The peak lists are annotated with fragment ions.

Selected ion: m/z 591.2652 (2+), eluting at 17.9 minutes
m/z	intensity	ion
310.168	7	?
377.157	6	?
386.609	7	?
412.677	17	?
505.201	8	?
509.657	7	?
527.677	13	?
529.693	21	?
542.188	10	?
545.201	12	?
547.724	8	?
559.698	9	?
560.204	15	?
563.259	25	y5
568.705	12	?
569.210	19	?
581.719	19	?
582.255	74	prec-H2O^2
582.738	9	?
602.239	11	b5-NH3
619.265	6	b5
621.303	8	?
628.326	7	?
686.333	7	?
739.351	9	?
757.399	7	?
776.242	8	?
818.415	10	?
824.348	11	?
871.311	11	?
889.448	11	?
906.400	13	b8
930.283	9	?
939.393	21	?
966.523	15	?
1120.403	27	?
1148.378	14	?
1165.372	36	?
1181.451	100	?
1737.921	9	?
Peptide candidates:
- QFDDLSEAEK (60%)
Neutral mass: 1180.516 Da

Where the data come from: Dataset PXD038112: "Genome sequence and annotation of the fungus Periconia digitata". The origin of the sample is Periconia digitata. Experimental condition: strain: Y3 (CNCM I-4278); material: mycelium. Digestion protease: trypsin. The instrument in this experiment was timsTOF Pro.